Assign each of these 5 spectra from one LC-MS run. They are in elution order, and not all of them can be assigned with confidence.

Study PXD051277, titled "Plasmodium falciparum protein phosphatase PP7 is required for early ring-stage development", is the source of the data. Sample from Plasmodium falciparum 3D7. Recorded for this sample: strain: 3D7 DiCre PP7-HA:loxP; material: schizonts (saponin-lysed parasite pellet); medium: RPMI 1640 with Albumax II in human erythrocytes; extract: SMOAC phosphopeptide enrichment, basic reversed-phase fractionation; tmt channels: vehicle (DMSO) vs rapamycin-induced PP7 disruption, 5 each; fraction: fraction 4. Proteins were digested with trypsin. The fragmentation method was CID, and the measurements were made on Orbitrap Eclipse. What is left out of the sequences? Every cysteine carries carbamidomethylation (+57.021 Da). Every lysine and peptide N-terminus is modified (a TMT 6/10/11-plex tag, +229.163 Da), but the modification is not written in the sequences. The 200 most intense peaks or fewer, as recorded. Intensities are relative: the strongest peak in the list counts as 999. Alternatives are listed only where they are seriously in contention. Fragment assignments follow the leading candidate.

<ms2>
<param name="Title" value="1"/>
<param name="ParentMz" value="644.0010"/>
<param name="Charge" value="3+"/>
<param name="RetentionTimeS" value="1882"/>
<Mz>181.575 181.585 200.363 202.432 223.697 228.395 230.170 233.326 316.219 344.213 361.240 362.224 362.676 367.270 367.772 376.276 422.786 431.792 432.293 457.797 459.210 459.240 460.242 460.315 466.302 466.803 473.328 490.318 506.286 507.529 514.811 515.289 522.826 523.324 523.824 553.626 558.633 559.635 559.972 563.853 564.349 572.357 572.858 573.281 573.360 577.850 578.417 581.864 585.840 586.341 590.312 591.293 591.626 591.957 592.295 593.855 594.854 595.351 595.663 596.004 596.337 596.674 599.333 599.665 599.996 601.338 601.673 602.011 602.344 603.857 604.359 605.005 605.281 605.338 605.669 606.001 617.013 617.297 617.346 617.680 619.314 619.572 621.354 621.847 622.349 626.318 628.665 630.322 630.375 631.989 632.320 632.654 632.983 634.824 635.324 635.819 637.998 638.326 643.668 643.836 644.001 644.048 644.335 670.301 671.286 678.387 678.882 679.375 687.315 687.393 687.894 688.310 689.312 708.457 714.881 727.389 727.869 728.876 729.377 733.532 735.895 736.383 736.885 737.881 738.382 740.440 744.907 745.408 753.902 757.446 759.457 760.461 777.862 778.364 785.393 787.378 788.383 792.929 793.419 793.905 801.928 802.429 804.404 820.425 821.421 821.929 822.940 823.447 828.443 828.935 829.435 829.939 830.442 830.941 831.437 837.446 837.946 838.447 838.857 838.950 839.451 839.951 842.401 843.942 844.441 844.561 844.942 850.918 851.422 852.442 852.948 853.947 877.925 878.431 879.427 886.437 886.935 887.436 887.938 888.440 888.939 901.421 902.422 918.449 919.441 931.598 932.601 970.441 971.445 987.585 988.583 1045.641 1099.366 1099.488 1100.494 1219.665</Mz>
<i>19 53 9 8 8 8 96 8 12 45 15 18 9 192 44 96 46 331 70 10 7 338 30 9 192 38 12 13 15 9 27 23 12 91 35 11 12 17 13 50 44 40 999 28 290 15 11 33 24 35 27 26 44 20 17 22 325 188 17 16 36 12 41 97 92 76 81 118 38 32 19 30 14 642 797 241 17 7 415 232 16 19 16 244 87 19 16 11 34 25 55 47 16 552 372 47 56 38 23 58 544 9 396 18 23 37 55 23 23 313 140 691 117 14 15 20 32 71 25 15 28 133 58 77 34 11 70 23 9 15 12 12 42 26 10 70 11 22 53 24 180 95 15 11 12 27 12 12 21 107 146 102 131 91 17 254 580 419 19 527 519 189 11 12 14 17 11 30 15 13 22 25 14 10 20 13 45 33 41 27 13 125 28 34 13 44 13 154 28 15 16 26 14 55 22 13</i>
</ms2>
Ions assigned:
| m/z | ion |
|---|---|
| 376.276 | y1 |
| 733.532 | y2 |
| 367.270 | y2^2 |
| 431.792 | y3^2 |
| 515.289 | y4^2 |
| 621.847 | y6^2 |
| 736.383 | y8^2 |
| 344.213 | b1 |
| 459.240 | b2 |
| 573.281 | b3 |
| 688.310 | b4 |
| 787.378 | b5 |
| 901.421 | b6 |
| 777.862 | b9^2 |
| 844.561 | y3-H2O |
| 422.786 | y3-H2O^2 |
| 931.598 | y4-H3PO4 |
| 466.302 | y4-H3PO4^2 |
| 506.286 | y4-H2O^2 |
| 1045.641 | y5-H3PO4 |
| 523.324 | y5-H3PO4^2 |
| 572.858 | y6-H3PO4^2 |
| 630.375 | y7-H3PO4^2 |
| 687.393 | y8-H3PO4^2 |
| 727.869 | y8-NH3^2 |
| 744.907 | y9-H3PO4^2 |
| 670.301 | b4-H2O |
| 671.286 | b4-NH3 |
| 970.441 | b7-H3PO4 |
| 1099.488 | b8-H3PO4 |
| 728.876 | b9-H3PO4^2 |
| 316.219 | a1 |
| 637.998 | precursor-H2O^3 |
| 644.001 | precursor^3 |
| 230.170 | tag ion |
| 367.772 | y2^2 iso1 |
| 432.293 | y3^2 iso1 |
| 460.242 | b2 iso1 |
| 466.803 | y4-H3PO4^2 iso1 |
| 523.824 | y5-H3PO4^2 iso1 |
| 573.360 | y6-H3PO4^2 iso1 |
| 622.349 | y6^2 iso1 |
| 644.335 | precursor^3 iso1 |
| 687.894 | y8-H3PO4^2 iso1 |
| 689.312 | b4 iso1 |
| 729.377 | b9-H3PO4^2 iso1 |
| 736.885 | y8^2 iso1 |
| 745.408 | y9-H3PO4^2 iso1 |
| 778.364 | b9^2 iso1 |
| 788.383 | b5 iso1 |
| 902.422 | b6 iso1 |
| 932.601 | y4-H3PO4 iso1 |
| 971.445 | b7-H3PO4 iso1 |
| 1100.494 | b8-H3PO4 iso1 |
Best hit: NDNDVNS[Phospho]EKK
Reliability: 99%
Alternatives: nothing close
PTMs: phosphorylation on S7; Molecular formula: C69[13C]12H136N18[15N]3O30P

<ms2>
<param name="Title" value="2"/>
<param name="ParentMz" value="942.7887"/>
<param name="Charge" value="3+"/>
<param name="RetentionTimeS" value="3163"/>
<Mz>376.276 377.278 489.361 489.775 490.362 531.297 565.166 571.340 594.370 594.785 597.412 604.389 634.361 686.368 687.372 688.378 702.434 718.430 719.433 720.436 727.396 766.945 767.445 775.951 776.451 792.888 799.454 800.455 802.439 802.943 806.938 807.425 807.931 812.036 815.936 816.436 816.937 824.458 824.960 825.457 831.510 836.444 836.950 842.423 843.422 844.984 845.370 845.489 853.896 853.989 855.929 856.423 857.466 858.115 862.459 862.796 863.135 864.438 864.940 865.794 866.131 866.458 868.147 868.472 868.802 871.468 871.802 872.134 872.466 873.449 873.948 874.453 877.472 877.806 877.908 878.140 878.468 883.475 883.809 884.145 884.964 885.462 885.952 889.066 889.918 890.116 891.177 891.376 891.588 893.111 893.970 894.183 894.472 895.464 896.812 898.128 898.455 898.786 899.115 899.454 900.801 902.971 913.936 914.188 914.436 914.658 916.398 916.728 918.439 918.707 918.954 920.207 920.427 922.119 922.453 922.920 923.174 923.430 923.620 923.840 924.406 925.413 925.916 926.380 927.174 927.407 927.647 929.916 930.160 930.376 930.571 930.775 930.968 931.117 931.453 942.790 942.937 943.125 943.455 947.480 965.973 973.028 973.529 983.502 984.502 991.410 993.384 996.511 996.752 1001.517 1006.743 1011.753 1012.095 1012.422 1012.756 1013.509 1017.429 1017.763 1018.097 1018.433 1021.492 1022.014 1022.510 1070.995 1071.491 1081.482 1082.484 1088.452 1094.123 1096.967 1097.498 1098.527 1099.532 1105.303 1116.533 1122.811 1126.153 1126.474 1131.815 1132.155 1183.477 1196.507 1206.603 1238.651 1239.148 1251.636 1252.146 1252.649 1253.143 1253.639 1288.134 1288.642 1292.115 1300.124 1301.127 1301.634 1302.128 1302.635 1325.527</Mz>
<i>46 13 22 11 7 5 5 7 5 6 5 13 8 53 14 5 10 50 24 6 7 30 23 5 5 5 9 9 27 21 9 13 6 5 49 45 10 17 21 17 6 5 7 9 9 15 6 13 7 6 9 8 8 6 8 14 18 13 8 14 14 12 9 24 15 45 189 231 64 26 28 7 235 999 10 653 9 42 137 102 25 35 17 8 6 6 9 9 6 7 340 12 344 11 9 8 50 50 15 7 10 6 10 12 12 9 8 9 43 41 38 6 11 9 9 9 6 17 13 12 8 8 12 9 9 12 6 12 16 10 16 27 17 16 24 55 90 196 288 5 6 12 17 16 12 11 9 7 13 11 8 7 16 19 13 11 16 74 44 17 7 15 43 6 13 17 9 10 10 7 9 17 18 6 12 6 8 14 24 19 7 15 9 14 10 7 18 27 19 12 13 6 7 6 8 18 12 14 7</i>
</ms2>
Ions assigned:
| m/z | ion |
|---|---|
| 376.276 | y1 |
| 634.361 | y3 |
| 815.936 | y9^2 |
| 873.449 | y10^2 |
| 930.968 | y11^2 |
| 1070.995 | y13^2 |
| 571.340 | b3 |
| 686.368 | b4 |
| 799.454 | b5 |
| 1081.482 | b7 |
| 1196.507 | b8 |
| 531.297 | y7-H3PO4^2 |
| 766.945 | y9-H3PO4^2 |
| 807.425 | y9-NH3^2 |
| 824.458 | y10-H3PO4^2 |
| 864.438 | y10-H2O^2 |
| 1022.014 | y13-H3PO4^2 |
| 868.472 | b6-H3PO4 |
| 983.502 | b7-H3PO4 |
| 1098.527 | b8-H3PO4 |
| 942.790 | precursor^3 |
| 377.278 | y1 iso1 |
| 687.372 | b4 iso1 |
| 688.378 | b4 iso2 |
| 767.445 | y9-H3PO4^2 iso1 |
| 800.455 | b5 iso1 |
| 807.931 | y9-NH3^2 iso1 |
| 816.436 | y9^2 iso1 |
| 816.937 | y9^2 iso2 |
| 824.960 | y10-H3PO4^2 iso1 |
| 825.457 | y10-H3PO4^2 iso2 |
| 864.940 | y10-H2O^2 iso1 |
| 873.948 | y10^2 iso1 |
| 874.453 | y10^2 iso2 |
| 984.502 | b7-H3PO4 iso1 |
| 1071.491 | y13^2 iso1 |
| 1082.484 | b7 iso1 |
| 1099.532 | b8-H3PO4 iso1 |
Best hit: NLNDIS[Phospho]DDNKTS[Phospho]TREEK
Reliability: 35%
Alternatives: NLNDIS[Phospho]DDNKT[Phospho]STREEK [35%]; NLNDIS[Phospho]DDNKTST[Phospho]REEK [20%]
The fragments leave the site open.

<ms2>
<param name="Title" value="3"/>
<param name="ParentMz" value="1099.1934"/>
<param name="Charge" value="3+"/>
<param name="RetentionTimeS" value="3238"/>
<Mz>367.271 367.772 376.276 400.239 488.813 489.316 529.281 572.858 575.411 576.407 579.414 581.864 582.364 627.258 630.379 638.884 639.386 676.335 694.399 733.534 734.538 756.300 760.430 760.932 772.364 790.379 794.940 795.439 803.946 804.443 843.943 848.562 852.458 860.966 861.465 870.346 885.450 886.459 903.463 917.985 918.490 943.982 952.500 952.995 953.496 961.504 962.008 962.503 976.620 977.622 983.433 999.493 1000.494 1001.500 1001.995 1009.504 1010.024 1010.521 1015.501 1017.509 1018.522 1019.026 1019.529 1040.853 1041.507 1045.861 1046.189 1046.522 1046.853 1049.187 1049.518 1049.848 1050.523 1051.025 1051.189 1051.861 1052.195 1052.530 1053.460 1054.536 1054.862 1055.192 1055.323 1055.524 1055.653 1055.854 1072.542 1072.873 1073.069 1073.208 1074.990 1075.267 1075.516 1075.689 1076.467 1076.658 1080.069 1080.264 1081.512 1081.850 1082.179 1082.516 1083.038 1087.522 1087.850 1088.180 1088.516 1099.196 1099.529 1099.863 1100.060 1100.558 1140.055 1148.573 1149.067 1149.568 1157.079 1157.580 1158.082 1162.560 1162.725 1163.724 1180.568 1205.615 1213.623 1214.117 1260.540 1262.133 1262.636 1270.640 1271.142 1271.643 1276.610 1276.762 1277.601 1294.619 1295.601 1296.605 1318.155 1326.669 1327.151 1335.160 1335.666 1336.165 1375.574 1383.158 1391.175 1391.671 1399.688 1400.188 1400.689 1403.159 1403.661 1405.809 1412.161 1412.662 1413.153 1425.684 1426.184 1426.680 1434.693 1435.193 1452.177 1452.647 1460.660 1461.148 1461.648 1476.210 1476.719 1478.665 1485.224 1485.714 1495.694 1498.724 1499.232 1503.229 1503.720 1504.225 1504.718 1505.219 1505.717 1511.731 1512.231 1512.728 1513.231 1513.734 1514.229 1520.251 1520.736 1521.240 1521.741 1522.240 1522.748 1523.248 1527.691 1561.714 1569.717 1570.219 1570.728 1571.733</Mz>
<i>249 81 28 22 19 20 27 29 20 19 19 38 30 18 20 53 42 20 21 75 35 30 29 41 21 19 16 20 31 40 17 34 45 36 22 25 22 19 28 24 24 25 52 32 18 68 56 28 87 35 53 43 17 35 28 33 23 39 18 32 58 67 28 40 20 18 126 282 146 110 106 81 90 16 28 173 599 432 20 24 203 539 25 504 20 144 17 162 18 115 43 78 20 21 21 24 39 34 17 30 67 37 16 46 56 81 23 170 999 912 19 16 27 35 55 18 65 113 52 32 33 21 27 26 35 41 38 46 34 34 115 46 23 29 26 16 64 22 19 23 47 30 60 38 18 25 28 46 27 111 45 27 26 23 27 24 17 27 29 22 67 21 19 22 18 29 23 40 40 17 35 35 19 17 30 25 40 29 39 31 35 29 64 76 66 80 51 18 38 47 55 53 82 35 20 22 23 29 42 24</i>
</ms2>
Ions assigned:
| m/z | ion |
|---|---|
| 376.276 | y1 |
| 733.534 | y2 |
| 367.271 | y2^2 |
| 848.562 | y3 |
| 976.620 | y4 |
| 488.813 | y4^2 |
| 1075.689 | y5 |
| 1162.725 | y6 |
| 581.864 | y6^2 |
| 1276.762 | y7 |
| 638.884 | y7^2 |
| 1405.809 | y8 |
| 760.430 | y9^2 |
| 803.946 | y10^2 |
| 860.966 | y11^2 |
| 917.985 | y12^2 |
| 961.504 | y13^2 |
| 1018.522 | y14^2 |
| 1157.079 | y16^2 |
| 1213.623 | y17^2 |
| 1270.640 | y18^2 |
| 1335.160 | y19^2 |
| 1399.688 | y20^2 |
| 627.258 | b3 |
| 756.300 | b4 |
| 870.346 | b5 |
| 983.433 | b6 |
| 1260.540 | b8 |
| 1460.660 | b21^2 |
| 572.858 | y6-H2O^2 |
| 630.379 | y7-NH3^2 |
| 694.399 | y8-H2O^2 |
| 794.940 | y10-H2O^2 |
| 795.439 | y10-NH3^2 |
| 852.458 | y11-NH3^2 |
| 952.500 | y13-H2O^2 |
| 1148.573 | y16-NH3^2 |
| 1262.133 | y18-NH3^2 |
| 1391.175 | y20-NH3^2 |
| 400.239 | b2-H3PO4 |
| 529.281 | b3-H3PO4 |
| 772.364 | b5-H3PO4 |
| 885.450 | b6-H3PO4 |
| 999.493 | b7-H3PO4 |
| 1162.560 | b8-H3PO4 |
| 1276.610 | b9-H3PO4 |
| 1099.196 | precursor^3 |
| 367.772 | y2^2 iso1 |
| 489.316 | y4^2 iso1 |
| 582.364 | y6^2 iso1 |
| 639.386 | y7^2 iso1 |
| 734.538 | y2 iso1 |
| 760.932 | y9^2 iso1 |
| 804.443 | y10^2 iso1 |
| 861.465 | y11^2 iso1 |
| 886.459 | b6-H3PO4 iso1 |
| 918.490 | y12^2 iso1 |
| 952.995 | y13-H2O^2 iso1 |
| 953.496 | y13-H2O^2 iso2 |
| 962.008 | y13^2 iso1 |
| 962.503 | y13^2 iso2 |
| 977.622 | y4 iso1 |
| 1000.494 | b7-H3PO4 iso1 |
| 1019.026 | y14^2 iso1 |
| 1019.529 | y14^2 iso2 |
| 1149.067 | y16-NH3^2 iso1 |
| 1149.568 | y16-NH3^2 iso2 |
| 1157.580 | y16^2 iso1 |
| 1158.082 | y16^2 iso2 |
| 1163.724 | y6 iso1 |
| 1214.117 | y17^2 iso1 |
| 1262.636 | y18-NH3^2 iso1 |
| 1335.666 | y19^2 iso1 |
| 1336.165 | y19^2 iso2 |
| 1391.671 | y20-NH3^2 iso1 |
Best hit: TS[Phospho]EENINYNSNNSNENSVQDKK
Reliability: 85%
Alternatives: T[Phospho]SEENINYNSNNSNENSVQDKK [15%]
The fragments leave the site open.
PTMs: phosphorylation on S2; Molecular formula: C124[13C]12H219N35[15N]3O54P

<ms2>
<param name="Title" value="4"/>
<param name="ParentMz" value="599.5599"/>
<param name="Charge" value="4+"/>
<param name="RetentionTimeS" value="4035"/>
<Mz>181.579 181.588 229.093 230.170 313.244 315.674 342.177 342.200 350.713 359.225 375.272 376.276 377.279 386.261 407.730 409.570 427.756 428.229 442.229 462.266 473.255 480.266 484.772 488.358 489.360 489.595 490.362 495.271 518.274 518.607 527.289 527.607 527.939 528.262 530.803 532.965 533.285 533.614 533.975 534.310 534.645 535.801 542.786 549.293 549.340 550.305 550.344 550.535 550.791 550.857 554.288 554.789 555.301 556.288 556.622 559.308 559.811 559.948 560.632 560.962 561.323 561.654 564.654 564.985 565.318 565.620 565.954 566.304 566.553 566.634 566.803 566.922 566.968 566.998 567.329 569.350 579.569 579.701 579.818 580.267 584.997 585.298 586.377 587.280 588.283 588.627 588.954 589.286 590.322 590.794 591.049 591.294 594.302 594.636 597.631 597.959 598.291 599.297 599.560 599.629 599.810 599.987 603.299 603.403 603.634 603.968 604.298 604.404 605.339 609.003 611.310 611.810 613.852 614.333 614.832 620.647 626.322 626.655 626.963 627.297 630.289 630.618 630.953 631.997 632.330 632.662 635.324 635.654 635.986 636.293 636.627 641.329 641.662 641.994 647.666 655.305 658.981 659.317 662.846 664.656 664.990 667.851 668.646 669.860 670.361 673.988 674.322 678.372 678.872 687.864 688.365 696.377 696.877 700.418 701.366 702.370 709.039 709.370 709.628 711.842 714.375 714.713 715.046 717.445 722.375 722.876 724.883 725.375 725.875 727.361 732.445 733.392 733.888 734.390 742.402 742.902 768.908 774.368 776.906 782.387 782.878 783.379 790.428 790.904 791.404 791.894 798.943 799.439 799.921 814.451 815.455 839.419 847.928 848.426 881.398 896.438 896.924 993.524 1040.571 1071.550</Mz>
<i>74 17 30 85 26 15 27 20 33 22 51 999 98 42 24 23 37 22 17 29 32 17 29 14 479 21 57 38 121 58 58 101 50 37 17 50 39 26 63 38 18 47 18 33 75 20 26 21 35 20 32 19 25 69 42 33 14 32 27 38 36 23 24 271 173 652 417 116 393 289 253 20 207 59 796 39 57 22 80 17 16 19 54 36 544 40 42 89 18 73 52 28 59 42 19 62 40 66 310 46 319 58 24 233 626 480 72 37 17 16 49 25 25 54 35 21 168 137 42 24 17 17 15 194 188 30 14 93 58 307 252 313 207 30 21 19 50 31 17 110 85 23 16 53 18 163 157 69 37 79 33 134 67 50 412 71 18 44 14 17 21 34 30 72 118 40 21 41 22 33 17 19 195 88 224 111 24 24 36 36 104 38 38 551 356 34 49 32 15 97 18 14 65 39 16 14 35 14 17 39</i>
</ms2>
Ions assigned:
| m/z | ion |
|---|---|
| 376.276 | y1 |
| 489.360 | y2 |
| 603.403 | y3 |
| 717.445 | y4 |
| 359.225 | y4^2 |
| 427.756 | y5^2 |
| 662.846 | y8^2 |
| 442.229 | y8^3 |
| 727.361 | y9^2 |
| 847.928 | y11^2 |
| 565.620 | y11^3 |
| 473.255 | b2 |
| 588.283 | b3 |
| 701.366 | b4 |
| 814.451 | b5 |
| 1071.550 | b7 |
| 614.333 | b8^2 |
| 687.864 | b9^2 |
| 636.293 | b13^3 |
| 673.988 | b14^3 |
| 586.377 | y3-NH3 |
| 700.418 | y4-NH3 |
| 350.713 | y4-NH3^2 |
| 462.266 | y6-H3PO4^2 |
| 535.801 | y7-H3PO4^2 |
| 613.852 | y8-H3PO4^2 |
| 678.372 | y9-H3PO4^2 |
| 742.402 | y10-H3PO4^2 |
| 782.387 | y10-H2O^2 |
| 782.878 | y10-NH3^2 |
| 798.943 | y11-H3PO4^2 |
| 839.419 | y11-NH3^2 |
| 722.375 | b10-H3PO4^2 |
| 790.904 | b11-H3PO4^2 |
| 599.560 | precursor^4 |
| 229.093 | internal-NN |
| 342.177 | internal-NNI |
| 342.200 | internal-DII |
| 230.170 | tag ion |
| 377.279 | y1 iso1 |
| 490.362 | y2 iso1 |
| 565.954 | y11^3 iso1 |
| 589.286 | b3 iso1 |
| 599.810 | precursor^4 iso1 |
| 614.832 | b8^2 iso1 |
| 636.627 | b13^3 iso1 |
| 674.322 | b14^3 iso1 |
| 678.872 | y9-H3PO4^2 iso1 |
| 688.365 | b9^2 iso1 |
| 702.370 | b4 iso1 |
| 722.876 | b10-H3PO4^2 iso1 |
| 742.902 | y10-H3PO4^2 iso1 |
| 783.379 | y10-NH3^2 iso1 |
| 791.404 | b11-H3PO4^2 iso1 |
| 799.439 | y11-H3PO4^2 iso1 |
| 815.455 | b5 iso1 |
| 848.426 | y11^2 iso1 |
Best hit: NEDIIQERFS[Phospho]HNNIK
Reliability: 99%
Alternatives: nothing close
PTMs: phosphorylation on S10; Molecular formula: C95[13C]8H166N27[15N]2O34P

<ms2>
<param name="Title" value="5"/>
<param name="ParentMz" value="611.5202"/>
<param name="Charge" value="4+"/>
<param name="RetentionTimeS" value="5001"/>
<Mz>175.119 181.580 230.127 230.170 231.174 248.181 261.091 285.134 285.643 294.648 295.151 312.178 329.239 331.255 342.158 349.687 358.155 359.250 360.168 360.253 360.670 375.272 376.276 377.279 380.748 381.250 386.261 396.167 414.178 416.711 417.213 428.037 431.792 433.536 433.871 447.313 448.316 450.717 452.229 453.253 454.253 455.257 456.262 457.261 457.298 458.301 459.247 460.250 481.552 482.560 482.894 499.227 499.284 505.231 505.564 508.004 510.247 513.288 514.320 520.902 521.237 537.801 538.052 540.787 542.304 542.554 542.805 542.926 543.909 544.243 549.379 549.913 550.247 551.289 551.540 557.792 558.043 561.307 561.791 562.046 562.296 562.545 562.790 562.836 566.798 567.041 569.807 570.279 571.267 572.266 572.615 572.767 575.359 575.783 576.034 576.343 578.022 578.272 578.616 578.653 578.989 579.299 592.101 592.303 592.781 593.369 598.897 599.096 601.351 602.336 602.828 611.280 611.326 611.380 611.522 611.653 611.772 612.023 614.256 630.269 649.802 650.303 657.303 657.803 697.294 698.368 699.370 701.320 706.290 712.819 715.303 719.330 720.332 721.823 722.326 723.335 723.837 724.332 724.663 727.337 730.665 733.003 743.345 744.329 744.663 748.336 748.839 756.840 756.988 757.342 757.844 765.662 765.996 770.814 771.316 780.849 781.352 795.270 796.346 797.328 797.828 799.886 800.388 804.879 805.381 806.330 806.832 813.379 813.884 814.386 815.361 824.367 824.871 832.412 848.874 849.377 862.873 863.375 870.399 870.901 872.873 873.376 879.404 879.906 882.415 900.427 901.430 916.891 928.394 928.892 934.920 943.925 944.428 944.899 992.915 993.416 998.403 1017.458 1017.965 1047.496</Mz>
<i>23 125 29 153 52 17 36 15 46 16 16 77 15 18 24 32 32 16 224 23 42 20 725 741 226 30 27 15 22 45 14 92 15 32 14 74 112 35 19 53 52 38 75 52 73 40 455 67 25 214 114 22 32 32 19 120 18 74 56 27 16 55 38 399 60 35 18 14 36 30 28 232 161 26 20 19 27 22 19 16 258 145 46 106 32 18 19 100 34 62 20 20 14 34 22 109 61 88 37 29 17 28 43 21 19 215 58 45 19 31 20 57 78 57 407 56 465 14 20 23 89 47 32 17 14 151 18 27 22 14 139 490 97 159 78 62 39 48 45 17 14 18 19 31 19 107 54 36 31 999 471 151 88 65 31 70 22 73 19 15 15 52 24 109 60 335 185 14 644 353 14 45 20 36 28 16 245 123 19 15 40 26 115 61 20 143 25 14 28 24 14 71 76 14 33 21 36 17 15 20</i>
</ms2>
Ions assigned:
| m/z | ion |
|---|---|
| 175.119 | y1 |
| 312.178 | y2 |
| 459.247 | y3 |
| 230.127 | y3^2 |
| 294.648 | y4^2 |
| 719.330 | y5 |
| 360.168 | y5^2 |
| 832.412 | y6 |
| 416.711 | y6^2 |
| 452.229 | y7^2 |
| 649.802 | y10^2 |
| 433.536 | y10^3 |
| 482.560 | y11^3 |
| 780.849 | y12^2 |
| 520.902 | y12^3 |
| 824.367 | y13^2 |
| 549.913 | y13^3 |
| 329.239 | b1 |
| 386.261 | b2 |
| 457.298 | b3 |
| 514.320 | b4 |
| 796.346 | b6 |
| 998.403 | b8 |
| 706.290 | b11^2 |
| 770.814 | b12^2 |
| 806.330 | b13^2 |
| 862.873 | b14^2 |
| 928.394 | b15^2 |
| 992.915 | b16^2 |
| 756.988 | b18^3 |
| 570.279 | y4-H2O |
| 571.267 | y4-NH3 |
| 285.643 | y4-H2O^2 |
| 701.320 | y5-H2O |
| 572.266 | y9-H2O^2 |
| 815.361 | y13-H2O^2 |
| 872.873 | y14-H2O^2 |
| 944.899 | y16-H3PO4^2 |
| 698.368 | b6-H3PO4 |
| 900.427 | b8-H3PO4 |
| 1047.496 | b9-H3PO4 |
| 592.781 | b10-H3PO4^2 |
| 657.303 | b11-H3PO4^2 |
| 721.823 | b12-H3PO4^2 |
| 757.342 | b13-H3PO4^2 |
| 797.328 | b13-H2O^2 |
| 813.884 | b14-H3PO4^2 |
| 879.404 | b15-H3PO4^2 |
| 943.925 | b16-H3PO4^2 |
| 1017.458 | b17-H3PO4^2 |
| 611.522 | precursor^4 |
| 261.091 | internal-ME |
| 285.134 | internal-FH |
| 396.167 | internal-FHE-H2O |
| 414.178 | internal-FHE |
| 230.170 | tag ion |
| 231.174 | tag ion iso1 |
| 360.670 | y5^2 iso1 |
| 417.213 | y6^2 iso1 |
| 433.871 | y10^3 iso1 |
| 458.301 | b3 iso1 |
| 460.250 | y3 iso1 |
| 482.894 | y11^3 iso1 |
| 521.237 | y12^3 iso1 |
| 550.247 | y13^3 iso1 |
| 572.767 | y9-H2O^2 iso1 |
| 611.772 | precursor^4 iso1 |
| 612.023 | precursor^4 iso2 |
| 650.303 | y10^2 iso1 |
| 657.803 | b11-H3PO4^2 iso1 |
| 699.370 | b6-H3PO4 iso1 |
| 720.332 | y5 iso1 |
| 722.326 | b12-H3PO4^2 iso1 |
| 757.844 | b13-H3PO4^2 iso1 |
| 771.316 | b12^2 iso1 |
| 781.352 | y12^2 iso1 |
| 797.828 | b13-H2O^2 iso1 |
| 806.832 | b13^2 iso1 |
| 814.386 | b14-H3PO4^2 iso1 |
| 824.871 | y13^2 iso1 |
| 863.375 | b14^2 iso1 |
| 873.376 | y14-H2O^2 iso1 |
| 879.906 | b15-H3PO4^2 iso1 |
| 901.430 | b8-H3PO4 iso1 |
| 928.892 | b15^2 iso1 |
| 944.428 | b16-H3PO4^2 iso1 |
| 993.416 | b16^2 iso1 |
| 1017.965 | b17-H3PO4^2 iso1 |
Best hit: VGAGS[Phospho]DSDFHEEAIMEFHR
Reliability: 90%
Alternatives: VGAGSDS[Phospho]DFHEEAIMEFHR [5%]
The fragments leave the site open.
PTMs: phosphorylation on S5; Molecular formula: C99[13C]4H153N27[15N]O37PS